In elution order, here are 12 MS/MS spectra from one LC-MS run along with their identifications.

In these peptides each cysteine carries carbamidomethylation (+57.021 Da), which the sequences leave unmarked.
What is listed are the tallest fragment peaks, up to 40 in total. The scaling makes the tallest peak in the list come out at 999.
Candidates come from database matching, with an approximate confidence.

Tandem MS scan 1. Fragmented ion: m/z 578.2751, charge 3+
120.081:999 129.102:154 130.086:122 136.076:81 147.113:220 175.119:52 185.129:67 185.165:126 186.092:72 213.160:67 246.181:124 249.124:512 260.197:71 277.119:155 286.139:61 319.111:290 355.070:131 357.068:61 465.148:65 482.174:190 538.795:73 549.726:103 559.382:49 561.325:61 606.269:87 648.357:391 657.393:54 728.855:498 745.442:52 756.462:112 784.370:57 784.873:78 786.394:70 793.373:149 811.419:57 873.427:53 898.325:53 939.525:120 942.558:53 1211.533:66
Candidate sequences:
#1 FEGCYHGHADSLLVK | 0.99
Share of listed intensity explained: 62% | Protein match: Glutamate-1-semialdehyde 2,1-aminomutase (hemL, Q0KDN9)
Labelled peaks: 120.081 [Imm-F], 129.102 [y(1)-18], 130.086 [y(1)-17], 136.076 [Imm-Y], 147.113 [y(1)], 185.165 [internal-LV-28], 213.160 [internal-LV], 246.181 [y(2)], 249.124 [a(2)], 277.119 [b(2)], 538.795 [y(10)^2], 559.382 [y(5)], 728.855 [y(13)^2], 745.442 [y(7)], 784.370 [y(14)-18^2], 784.873 [y(14)-18^2 13C], 793.373 [y(14)^2], 939.525 [y(9)]

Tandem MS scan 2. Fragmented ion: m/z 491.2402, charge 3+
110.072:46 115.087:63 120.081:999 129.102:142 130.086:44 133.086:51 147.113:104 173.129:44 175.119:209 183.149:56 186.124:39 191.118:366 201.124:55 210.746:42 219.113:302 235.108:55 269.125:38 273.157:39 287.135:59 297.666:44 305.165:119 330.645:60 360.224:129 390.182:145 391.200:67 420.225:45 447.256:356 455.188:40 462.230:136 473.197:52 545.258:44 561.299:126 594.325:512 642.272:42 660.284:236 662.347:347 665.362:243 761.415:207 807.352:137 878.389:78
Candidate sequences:
#1 TGKEEDFAFSGGVK | 0.99
Share of listed intensity explained: 66% | Protein match: DNA gyrase subunit B (gyrB, Q0KFR6)
Labelled peaks: 120.081 [Imm-F], 129.102 [y(1)-18], 130.086 [y(1)-17], 147.113 [y(1)], 186.124 [internal-GK], 191.118 [internal-FA-28], 219.113 [internal-FA], 235.108 [internal-FS], 297.666 [y(6)^2], 330.645 [b(6)^2], 360.224 [y(4)], 447.256 [y(5)], 545.258 [b(5)], 594.325 [y(6)], 642.272 [b(6)-18], 660.284 [b(6)], 665.362 [y(7)], 807.352 [b(7)], 878.389 [b(8)]

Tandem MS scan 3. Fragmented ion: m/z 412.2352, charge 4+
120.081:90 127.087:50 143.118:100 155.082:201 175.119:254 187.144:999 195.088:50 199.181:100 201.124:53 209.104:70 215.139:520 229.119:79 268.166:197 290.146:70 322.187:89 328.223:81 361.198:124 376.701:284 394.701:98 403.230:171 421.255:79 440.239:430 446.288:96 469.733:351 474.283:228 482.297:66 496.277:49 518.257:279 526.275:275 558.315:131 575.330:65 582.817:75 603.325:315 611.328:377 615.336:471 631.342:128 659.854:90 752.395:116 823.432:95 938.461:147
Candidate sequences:
#1 TLLPGLIDAHGHVFR | 0.99
Share of listed intensity explained: 76%
Labelled peaks: 120.081 [Imm-F], 127.087 [internal-PG-28], 155.082 [internal-PG], 175.119 [y(1)], 187.144 [a(2)], 195.088 [internal-HG], 201.124 [internal-ID-28], 209.104 [internal-AH], 215.139 [b(2)], 229.119 [internal-ID], 268.166 [internal-LPG], 322.187 [y(2)], 328.223 [b(3)], 376.701 [y(6)^2], 421.255 [y(3)], 440.239 [y(12)^3], 469.733 [y(8)^2], 482.297 [b(5)], 496.277 [internal-PGLID], 526.275 [y(9)^2], 558.315 [y(4)], 582.817 [y(10)^2], 611.328 [y(11)^2], 615.336 [y(5)], 659.854 [y(12)^2], 752.395 [y(6)], 823.432 [y(7)], 938.461 [y(8)]

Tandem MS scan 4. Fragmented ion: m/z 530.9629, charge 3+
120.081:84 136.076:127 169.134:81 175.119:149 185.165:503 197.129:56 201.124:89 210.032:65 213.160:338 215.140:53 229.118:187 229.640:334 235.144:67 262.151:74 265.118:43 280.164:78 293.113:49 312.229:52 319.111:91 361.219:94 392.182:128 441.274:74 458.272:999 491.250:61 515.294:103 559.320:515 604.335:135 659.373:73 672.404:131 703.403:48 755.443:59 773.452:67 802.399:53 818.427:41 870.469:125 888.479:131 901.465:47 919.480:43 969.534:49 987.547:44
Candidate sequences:
#1 VIVEYVDTLTPVSR | 0.99
Share of listed intensity explained: 90% | Protein match: Glutathione S-transferase (H16_A3125, Q0K721)
Labelled peaks: 136.076 [Imm-Y], 169.134 [internal-PV-28], 175.119 [y(1)], 185.165 [a(2)], 197.129 [internal-PV], 201.124 [internal-VE-28], 213.160 [b(2)], 215.140 [internal-TL], 229.118 [internal-VE], 229.640 [y(4)^2], 262.151 [y(2)], 265.118 [internal-EY-28], 280.164 [y(5)^2], 293.113 [internal-EY], 312.229 [b(3)], 361.219 [y(3)], 392.182 [internal-VEY], 441.274 [b(4)], 458.272 [y(4)], 491.250 [internal-VEYV], 559.320 [y(5)], 604.335 [b(5)], 672.404 [y(6)], 703.403 [b(6)], 755.443 [y(7)-18], 773.452 [y(7)], 818.427 [b(7)], 870.469 [y(8)-18], 888.479 [y(8)], 901.465 [b(8)-18], 919.480 [b(8)], 969.534 [y(9)-18], 987.547 [y(9)]

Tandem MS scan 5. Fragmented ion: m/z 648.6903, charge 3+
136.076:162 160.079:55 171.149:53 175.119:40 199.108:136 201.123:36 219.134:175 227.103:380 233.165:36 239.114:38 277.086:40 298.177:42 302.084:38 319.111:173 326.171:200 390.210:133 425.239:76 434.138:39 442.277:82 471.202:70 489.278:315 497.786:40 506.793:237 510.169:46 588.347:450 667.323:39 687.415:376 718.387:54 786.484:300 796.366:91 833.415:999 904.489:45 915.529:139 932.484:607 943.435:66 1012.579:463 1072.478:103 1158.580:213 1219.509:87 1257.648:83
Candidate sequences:
#1 RATLFEDVPEVVVVTNR | 0.99
Share of listed intensity explained: 80% | Protein match: mannose-1-phosphate guanylyltransferase (manC2, Q0K7P0)
Labelled peaks: 175.119 [y(1)], 199.108 [internal-PE-28], 201.123 [internal-VT], 227.103 [internal-PE], 326.171 [internal-VPE], 390.210 [y(3)], 425.239 [internal-VPEV], 442.277 [b(4)], 489.278 [y(4)], 497.786 [y(9)-18^2], 506.793 [y(9)^2], 588.347 [y(5)], 687.415 [y(6)], 718.387 [b(6)], 786.484 [y(7)], 833.415 [b(7)], 904.489 [a(8)], 915.529 [y(8)], 932.484 [b(8)], 1012.579 [y(9)], 1158.580 [b(10)], 1257.648 [b(11)]

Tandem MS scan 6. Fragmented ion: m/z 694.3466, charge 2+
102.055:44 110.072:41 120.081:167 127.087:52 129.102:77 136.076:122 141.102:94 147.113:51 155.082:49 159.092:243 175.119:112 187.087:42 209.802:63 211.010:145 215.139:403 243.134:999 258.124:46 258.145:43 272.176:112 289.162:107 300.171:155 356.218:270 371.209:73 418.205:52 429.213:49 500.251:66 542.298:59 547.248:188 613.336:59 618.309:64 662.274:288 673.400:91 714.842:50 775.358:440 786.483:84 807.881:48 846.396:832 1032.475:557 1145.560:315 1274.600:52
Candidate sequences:
#1 IELWALDEENR | 0.99
Share of listed intensity explained: 81% | Protein match: Hydrogenase expression/formation protein HoxQ (hoxQ, P31911)
Labelled peaks: 102.055 [Imm-E], 159.092 [Imm-W], 175.119 [y(1)], 215.139 [a(2)], 243.134 [b(2)], 258.124 [internal-WA], 272.176 [internal-LW-28], 289.162 [y(2)], 300.171 [internal-LW], 356.218 [b(3)], 371.209 [internal-LWA], 418.205 [y(3)], 429.213 [internal-ELW], 500.251 [internal-ELWA], 542.298 [b(4)], 547.248 [y(4)], 613.336 [b(5)], 662.274 [y(5)], 775.358 [y(6)], 846.396 [y(7)], 1032.475 [y(8)], 1145.560 [y(9)], 1274.600 [y(10)]

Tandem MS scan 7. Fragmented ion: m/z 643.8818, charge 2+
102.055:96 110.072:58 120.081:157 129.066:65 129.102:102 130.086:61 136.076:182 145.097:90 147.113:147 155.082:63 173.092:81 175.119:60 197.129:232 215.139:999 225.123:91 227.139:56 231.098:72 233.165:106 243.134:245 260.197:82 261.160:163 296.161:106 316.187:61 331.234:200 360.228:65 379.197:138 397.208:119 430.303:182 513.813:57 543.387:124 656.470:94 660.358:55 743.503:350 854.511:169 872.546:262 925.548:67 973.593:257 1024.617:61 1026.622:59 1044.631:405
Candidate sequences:
#1 EIATESLIVALK | 0.99
Share of listed intensity explained: 72% | Protein match: Flagellar motor switch protein FliG (fliG, Q0JYM3)
Labelled peaks: 102.055 [a(1)], 129.102 [y(1)-18], 130.086 [y(1)-17], 145.097 [internal-AT-28], 147.113 [y(1)], 155.082 [internal-AT-18], 173.092 [internal-AT], 215.139 [a(2)], 225.123 [b(2)-18], 231.098 [internal-TE], 243.134 [b(2)], 260.197 [y(2)], 296.161 [b(3)-18], 331.234 [y(3)], 397.208 [b(4)-18], 430.303 [y(4)], 513.813 [y(10)-18^2], 543.387 [y(5)], 656.470 [y(6)], 743.503 [y(7)], 872.546 [y(8)], 973.593 [y(9)], 1026.622 [y(10)-18], 1044.631 [y(10)]
Looks chimeric with: IFVAPIEQVIR [z=2] - 175.119 [y(1)], 261.160 [b(2)], 360.228 [b(3)], 854.511 [y(7)], 925.548 [y(8)], 1024.617 [y(9)]

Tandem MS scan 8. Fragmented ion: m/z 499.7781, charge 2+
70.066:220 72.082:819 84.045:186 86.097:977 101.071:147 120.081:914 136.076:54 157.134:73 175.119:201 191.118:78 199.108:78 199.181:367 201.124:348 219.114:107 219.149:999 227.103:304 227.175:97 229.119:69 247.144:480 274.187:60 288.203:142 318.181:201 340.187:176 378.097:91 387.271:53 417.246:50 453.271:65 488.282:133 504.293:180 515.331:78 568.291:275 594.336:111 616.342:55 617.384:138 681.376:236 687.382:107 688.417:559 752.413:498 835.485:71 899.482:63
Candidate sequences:
#1 VFALFM(+15.99)VR | 0.99
Share of listed intensity explained: 68% | Protein match: ABC transporter permease (H16_B0061, Q0K557)
Labelled peaks: 72.082 [Imm-V], 86.097 [Imm-L/I], 120.081 [Imm-F], 175.119 [y(1)], 191.118 [internal-FA-28], 219.114 [internal-FA], 219.149 [a(2)], 247.144 [b(2)], 274.187 [y(2)], 318.181 [b(3)], 504.293 [y(4)-64], 568.291 [y(4)], 681.376 [y(5)], 688.417 [y(6)-64], 752.413 [y(6)], 835.485 [y(7)-64], 899.482 [y(7)]
Looks chimeric with: LIPEILQAQAEIR [z=3] - 227.175 [b(2)], 288.203 [y(2)], 417.246 [y(3)], 453.271 [b(4)], 488.282 [y(4)], 616.342 [y(5)], 687.382 [y(6)]

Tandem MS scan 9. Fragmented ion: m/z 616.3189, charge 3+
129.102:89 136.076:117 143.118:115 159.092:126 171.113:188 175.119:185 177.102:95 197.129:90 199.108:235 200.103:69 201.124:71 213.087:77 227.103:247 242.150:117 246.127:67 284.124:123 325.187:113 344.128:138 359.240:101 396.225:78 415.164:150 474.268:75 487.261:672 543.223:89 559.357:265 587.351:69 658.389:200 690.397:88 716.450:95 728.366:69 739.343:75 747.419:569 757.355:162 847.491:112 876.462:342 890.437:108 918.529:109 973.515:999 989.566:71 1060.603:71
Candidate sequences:
#1 ETMAQLTVPEGMSIIAR | 0.90
Share of listed intensity explained: 70% | Protein match: Ribonuclease E (cafA2, Q0K8K8)
Labelled peaks: 175.119 [y(1)], 197.129 [internal-VP], 199.108 [internal-PE-28], 200.103 [internal-AQ], 201.124 [internal-TV], 213.087 [b(2)-18], 227.103 [internal-PE], 242.150 [internal-QL], 284.124 [internal-PEG], 344.128 [b(3)-18], 359.240 [y(3)], 415.164 [b(4)-18], 487.261 [y(9)^2], 543.223 [b(5)-18], 559.357 [y(5)], 690.397 [y(6)], 747.419 [y(7)], 757.355 [b(7)-18], 876.462 [y(8)], 973.515 [y(9)]

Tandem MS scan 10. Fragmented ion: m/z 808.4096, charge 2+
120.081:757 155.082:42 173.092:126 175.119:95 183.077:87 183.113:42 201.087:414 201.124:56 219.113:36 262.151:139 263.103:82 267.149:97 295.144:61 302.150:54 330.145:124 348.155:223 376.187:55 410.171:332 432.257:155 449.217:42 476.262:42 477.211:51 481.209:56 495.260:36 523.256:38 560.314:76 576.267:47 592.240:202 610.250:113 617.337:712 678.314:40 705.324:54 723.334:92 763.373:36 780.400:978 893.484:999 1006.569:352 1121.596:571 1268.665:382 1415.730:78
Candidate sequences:
#1 EAFFDILYGQGISR | 0.99
Share of listed intensity explained: 96% | Protein match: Protein RecA (recA, Q0KE78)
Labelled peaks: 120.081 [Imm-F], 173.092 [a(2)], 175.119 [y(1)], 183.077 [b(2)-18], 183.113 [internal-IS-18], 201.087 [b(2)], 201.124 [internal-IS], 219.113 [internal-AF], 262.151 [y(2)], 263.103 [internal-FD], 267.149 [internal-FF-28], 295.144 [internal-FF], 330.145 [b(3)-18], 348.155 [b(3)], 376.187 [internal-FDI], 410.171 [internal-FFD], 432.257 [y(4)], 477.211 [b(4)-18], 481.209 [internal-AFFD], 523.256 [internal-FFDI], 560.314 [y(5)], 592.240 [b(5)-18], 610.250 [b(5)], 617.337 [y(6)], 705.324 [b(6)-18], 723.334 [b(6)], 763.373 [y(7)-17], 780.400 [y(7)], 893.484 [y(8)], 1006.569 [y(9)], 1121.596 [y(10)], 1268.665 [y(11)], 1415.730 [y(12)]

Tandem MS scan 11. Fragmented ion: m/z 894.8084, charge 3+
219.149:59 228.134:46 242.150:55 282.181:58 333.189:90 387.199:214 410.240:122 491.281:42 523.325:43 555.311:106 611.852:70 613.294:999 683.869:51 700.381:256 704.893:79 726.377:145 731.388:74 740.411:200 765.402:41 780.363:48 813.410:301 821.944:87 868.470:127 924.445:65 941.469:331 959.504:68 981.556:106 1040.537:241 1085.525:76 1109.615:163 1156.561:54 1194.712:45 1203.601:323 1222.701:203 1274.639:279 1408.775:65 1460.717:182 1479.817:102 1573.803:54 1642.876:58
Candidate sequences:
#1 MREGLLPALQLWAYVQSIPEPDR | 0.99
Share of listed intensity explained: 89% | Protein match: Amino acid aldolase or racemase (H16_B1211, Q0K1X3)
Labelled peaks: 228.134 [internal-VQ], 242.150 [internal-LQ], 282.181 [internal-LPA], 387.199 [y(3)], 410.240 [internal-PALQ], 491.281 [b(9)^2], 523.325 [internal-PALQL], 555.311 [b(10)^2], 611.852 [b(11)^2], 613.294 [y(5)], 700.381 [b(6)], 704.893 [b(12)^2], 726.377 [y(6)], 740.411 [b(13)^2], 813.410 [y(7)], 821.944 [b(14)^2], 868.470 [b(8)], 924.445 [y(8)-17], 941.469 [y(8)], 981.556 [b(9)], 1040.537 [y(9)], 1109.615 [b(10)], 1203.601 [y(10)], 1222.701 [b(11)], 1274.639 [y(11)], 1408.775 [b(12)], 1460.717 [y(12)], 1479.817 [b(13)], 1573.803 [y(13)], 1642.876 [b(14)]

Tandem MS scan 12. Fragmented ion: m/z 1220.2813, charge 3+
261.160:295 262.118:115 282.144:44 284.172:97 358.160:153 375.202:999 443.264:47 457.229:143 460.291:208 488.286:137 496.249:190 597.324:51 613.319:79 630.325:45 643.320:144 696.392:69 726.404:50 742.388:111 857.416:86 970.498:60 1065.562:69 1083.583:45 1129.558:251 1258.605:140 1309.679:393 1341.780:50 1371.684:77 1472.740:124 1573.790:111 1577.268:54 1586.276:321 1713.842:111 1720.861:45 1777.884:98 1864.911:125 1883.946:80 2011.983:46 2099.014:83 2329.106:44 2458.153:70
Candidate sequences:
#1 IFNIPTTITTVETESFSGFTYPELLDVFPDHK | 0.99
Share of listed intensity explained: 73% | Protein match: Hydrolase (H16_B1944, Q0JZU8)
Labelled peaks: 261.160 [b(2)], 262.118 [internal-FN], 284.172 [y(2)], 375.202 [b(3)], 460.291 [a(4)], 488.286 [b(4)], 496.249 [y(4)], 643.320 [y(5)], 742.388 [y(6)], 857.416 [y(7)], 970.498 [y(8)], 1083.583 [y(9)], 1309.679 [y(11)], 1472.740 [y(12)], 1573.790 [y(13)], 1577.268 [y(28)-18^2], 1586.276 [y(28)^2], 1720.861 [y(14)], 1777.884 [y(15)], 1864.911 [y(16)], 2011.983 [y(17)], 2099.014 [y(18)], 2329.106 [y(20)], 2458.153 [y(21)]

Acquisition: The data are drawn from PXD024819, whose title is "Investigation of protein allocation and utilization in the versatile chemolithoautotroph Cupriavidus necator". The sample was taken from Cupriavidus necator H16. The study asks how the chemolithoautotroph Cupriavidus necator H16 allocates its proteome across growth conditions. Cells were grown in chemostats limited by fructose, formate, succinate or ammonium, with the dilution (growth) rate raised stepwise from 0.05 to 0.25 per hour. Steady-state proteomes were quantified label-free and used to constrain a resource balance analysis model. Recorded for this sample: strain: H16 (DSM 428); genome: GCA_000009285.2; material: whole cells; setting: chemostat steady state; medium: minimal medium, ammonium limitation (fructose carbon source); dilution rate: 0.25 per hour. Enzyme: trypsin. Run on Q Exactive HF, fragmented with HCD.